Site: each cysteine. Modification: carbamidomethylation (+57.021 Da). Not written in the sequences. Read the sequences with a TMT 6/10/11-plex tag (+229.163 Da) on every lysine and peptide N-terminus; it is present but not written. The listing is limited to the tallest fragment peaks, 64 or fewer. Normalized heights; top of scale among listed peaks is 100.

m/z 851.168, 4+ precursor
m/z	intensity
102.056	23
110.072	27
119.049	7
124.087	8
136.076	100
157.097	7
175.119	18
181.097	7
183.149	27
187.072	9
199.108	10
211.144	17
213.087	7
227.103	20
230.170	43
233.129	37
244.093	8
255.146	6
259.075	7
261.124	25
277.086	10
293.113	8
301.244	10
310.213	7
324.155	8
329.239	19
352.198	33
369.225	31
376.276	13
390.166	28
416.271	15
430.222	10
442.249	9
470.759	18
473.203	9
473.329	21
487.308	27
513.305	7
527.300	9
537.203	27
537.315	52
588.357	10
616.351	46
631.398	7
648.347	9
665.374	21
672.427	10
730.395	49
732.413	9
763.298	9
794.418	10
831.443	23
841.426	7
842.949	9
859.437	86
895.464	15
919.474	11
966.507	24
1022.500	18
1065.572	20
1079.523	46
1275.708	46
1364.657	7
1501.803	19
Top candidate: VSAENEYGVGEPYEM[Oxidation]PEPIVATEQPAPPR
Conf.: firm, 99%
Lower-ranked matches: -
Cleavages seen: 19 of 28 | From protein: Titin (Ttn, A2ASS6) | Residues: 30311-30339 | Neutral mass: 3400.643 Da
Annotation: 175.119 y1+, 369.225 y3+, 537.315 y5+, 665.374 y6+, 794.418 y7+, 895.464 y8+, 966.507 y9+, 1065.572 y10+, 1275.708 y12+, 1501.803 y14+, 329.239 b1+, 416.271 b2+, 487.308 b3+, 616.351 b4+, 730.395 b5+, 859.437 b6+, 1022.500 b7+, 1079.523 b8+, 1364.657 b11+, 255.146 y2-NH3+, 352.198 y3-NH3+, 648.347 y6-NH3+, 841.426 b6-H2O+, 301.244 a1+, 588.357 a4+, 831.443 a6+, 157.097 GV internal, 183.149 PI-CO internal, 187.072 GE internal, 199.108 EP-CO internal, 211.144 PI internal, 227.103 EP internal, 233.129 PY-CO internal, 244.093 EN internal, 259.075 EM[Oxidation]-H2O internal, 261.124 PY internal, 277.086 EM[Oxidation] internal, 293.113 EY internal, 310.213 PIV internal, 324.155 PEP internal, 390.166 EPY internal, 537.203 PYEM[Oxidation] internal, 763.298 PYEM[Oxidation]PE internal, 102.056 Imm-E, 136.076 Imm-Y, 230.170 intact tag

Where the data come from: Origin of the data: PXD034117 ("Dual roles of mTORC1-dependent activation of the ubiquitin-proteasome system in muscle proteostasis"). In terms of species, the sample is from Mus musculus. Recorded for this sample: material: skeletal muscle. Proteolysis was carried out with trypsin. Measured on Q Exactive HF.